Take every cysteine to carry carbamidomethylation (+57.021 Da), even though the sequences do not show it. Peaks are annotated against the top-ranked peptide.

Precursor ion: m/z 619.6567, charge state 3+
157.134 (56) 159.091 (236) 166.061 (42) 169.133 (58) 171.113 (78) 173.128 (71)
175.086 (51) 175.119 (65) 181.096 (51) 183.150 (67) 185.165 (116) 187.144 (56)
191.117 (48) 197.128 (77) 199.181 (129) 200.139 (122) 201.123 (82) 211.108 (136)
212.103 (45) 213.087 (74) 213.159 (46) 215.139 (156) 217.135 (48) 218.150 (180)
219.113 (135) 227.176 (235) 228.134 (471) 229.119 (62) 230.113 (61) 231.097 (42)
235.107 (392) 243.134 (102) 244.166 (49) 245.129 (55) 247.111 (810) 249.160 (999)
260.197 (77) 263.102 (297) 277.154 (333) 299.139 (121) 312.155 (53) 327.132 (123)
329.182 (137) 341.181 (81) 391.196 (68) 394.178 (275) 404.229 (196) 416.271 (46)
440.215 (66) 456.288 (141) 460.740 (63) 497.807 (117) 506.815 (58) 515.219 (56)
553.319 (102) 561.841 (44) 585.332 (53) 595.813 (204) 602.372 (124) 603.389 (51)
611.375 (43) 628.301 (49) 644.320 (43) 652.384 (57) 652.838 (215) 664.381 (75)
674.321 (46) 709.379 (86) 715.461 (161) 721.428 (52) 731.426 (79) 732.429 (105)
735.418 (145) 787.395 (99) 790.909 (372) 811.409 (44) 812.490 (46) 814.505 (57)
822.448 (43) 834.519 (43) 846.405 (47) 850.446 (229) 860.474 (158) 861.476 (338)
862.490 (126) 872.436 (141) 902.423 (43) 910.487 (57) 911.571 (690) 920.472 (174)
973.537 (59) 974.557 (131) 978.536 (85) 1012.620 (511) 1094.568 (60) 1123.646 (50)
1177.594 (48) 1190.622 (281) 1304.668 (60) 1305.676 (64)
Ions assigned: y2+ +AK = 218.15; y3+ +W = 404.23; y5+ +FI = 664.38; y6+ +A = 735.42; y7+ +N[+0.9840] = 850.45; y8+ +K = 978.54; y10+ +PD = 1190.62; y10++ = 595.81; y11+ +N = 1304.67; y11++ = 652.84; y12++ +I = 709.38; y13++ +Y = 790.91; y14++ +Y = 872.44; b2+ +LY = 277.15; b3+ +Y = 440.22; y2-H2O+ = 200.14; y2-NH3+ = 201.12; y11-NH3++ = 644.32; b13-H2O++ = 811.41; a2+ = 249.16; int NPD = 327.13; int PDK = 341.18; int YIN = 391.20; imm(W) = 159.09; y11+ isotope = 1305.68
ID: LYYINPDKN[+0.9840]AFIWAK
Conf.: very strong
Also possible: nothing close
Formula: C91H129N19O23 | Precursor mass error: -1.4 ppm | Explained intensity: 33% | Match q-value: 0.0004 | Source protein: Glycine cleavage system H protein 5 (gcvH5, O66720) | Location: 14-28 | Neutral mass: 1855.948 Da | Order not fixed by the main ion series: P6-D7, F11-I12, A14-K15

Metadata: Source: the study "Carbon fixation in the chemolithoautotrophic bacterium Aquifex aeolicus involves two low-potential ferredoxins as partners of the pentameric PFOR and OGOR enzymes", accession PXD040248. Sample origin: Aquifex aeolicus. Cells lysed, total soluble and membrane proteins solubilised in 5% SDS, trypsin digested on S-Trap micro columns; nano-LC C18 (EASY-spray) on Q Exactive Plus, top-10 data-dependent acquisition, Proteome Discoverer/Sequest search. Experimental condition: strain: VF5; material: cells; medium: SME mineral medium with thiosulfate under H2/CO2; time: late exponential phase; extract: total protein extract (5% SDS), S-Trap digestion. The protease used was trypsin. Fragmentation was done with HCD.